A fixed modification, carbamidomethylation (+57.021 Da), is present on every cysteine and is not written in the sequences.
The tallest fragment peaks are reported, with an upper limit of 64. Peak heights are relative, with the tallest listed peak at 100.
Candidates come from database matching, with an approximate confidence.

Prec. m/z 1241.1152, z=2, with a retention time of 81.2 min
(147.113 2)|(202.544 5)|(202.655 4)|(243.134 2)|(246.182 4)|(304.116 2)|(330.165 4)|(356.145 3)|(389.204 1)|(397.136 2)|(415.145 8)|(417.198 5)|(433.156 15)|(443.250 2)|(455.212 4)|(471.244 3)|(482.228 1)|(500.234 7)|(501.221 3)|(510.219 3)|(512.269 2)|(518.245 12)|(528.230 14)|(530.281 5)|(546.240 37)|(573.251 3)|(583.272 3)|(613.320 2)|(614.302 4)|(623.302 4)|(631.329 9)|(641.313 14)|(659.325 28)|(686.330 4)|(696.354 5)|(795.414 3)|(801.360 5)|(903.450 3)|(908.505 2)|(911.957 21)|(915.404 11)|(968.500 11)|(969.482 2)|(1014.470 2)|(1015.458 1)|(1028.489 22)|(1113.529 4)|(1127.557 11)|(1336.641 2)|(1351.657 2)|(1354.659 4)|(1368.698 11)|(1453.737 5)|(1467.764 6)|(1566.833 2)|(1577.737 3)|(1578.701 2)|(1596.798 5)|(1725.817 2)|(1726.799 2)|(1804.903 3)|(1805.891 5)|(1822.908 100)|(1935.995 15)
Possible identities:
- ESTDILPEEVQLVLNDLN(-nh3)DDVK, probability 70%
Observed mass: 2480.216 Da
Annotated peaks:
(147.113 2) <y1>|(202.544 5) <unknown>|(202.655 4) <unknown>|(243.134 2) <unknown>|(246.182 4) <y2>|(304.116 2) <internal STD>|(330.165 4) <internal TDI>|(356.145 3) <internal PEE>|(389.204 1) <unknown>|(397.136 2) <unknown>|(415.145 8) <b4-H2O>|(417.198 5) <internal STDI>|(433.156 15) <b4>|(443.250 2) <internal TDIL>|(455.212 4) <internal PEEV>|(471.244 3) <unknown>|(482.228 1) <unknown>|(500.234 7) <unknown>|(501.221 3) <unknown>|(510.219 3) <unknown>|(512.269 2) <unknown>|(518.245 12) <a5>|(528.230 14) <b5-H2O>|(530.281 5) <unknown>|(546.240 37) <b5>|(573.251 3) <y5>|(583.272 3) <internal PEEVQ>|(613.320 2) <unknown>|(614.302 4) <unknown>|(623.302 4) <unknown>|(631.329 9) <a6>|(641.313 14) <b6-H2O>|(659.325 28) <b6>|(686.330 4) <y6>|(696.354 5) <internal PEEVQL>|(795.414 3) <unknown>|(801.360 5) <y7>|(903.450 3) <y16-NH3^2>|(908.505 2) <unknown>|(911.957 21) <y16^2>|(915.404 11) <y8>|(968.500 11) <y17^2>|(969.482 2) <unknown>|(1014.470 2) <b9>|(1015.458 1) <unknown>|(1028.489 22) <y9>|(1113.529 4) <b10>|(1127.557 11) <y10>|(1336.641 2) <unknown>|(1351.657 2) <unknown>|(1354.659 4) <b12>|(1368.698 11) <y12>|(1453.737 5) <b13>|(1467.764 6) <y13>|(1566.833 2) <b14>|(1577.737 3) <unknown>|(1578.701 2) <unknown>|(1596.798 5) <y14>|(1725.817 2) <unknown>|(1726.799 2) <unknown>|(1804.903 3) <y16-H2O>|(1805.891 5) <y16-NH3>|(1822.908 100) <y16>|(1935.995 15) <y17>

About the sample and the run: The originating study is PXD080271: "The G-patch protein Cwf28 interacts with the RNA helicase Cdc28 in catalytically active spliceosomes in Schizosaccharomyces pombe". The origin of the sample is Schizosaccharomyces pombe. The study asks which proteins associate with the essential fission yeast G-patch protein Cwf28, to place it within the spliceosome. Native Cwf28-containing complexes were isolated by tandem affinity purification from a TAP-tagged strain and identified by LC-MS/MS. Two biological replicates were each measured in technical duplicate, with no control pulldown. The proteins were cleaved with trypsin. MS/MS on LTQ Orbitrap Elite, fragmentation by HCD.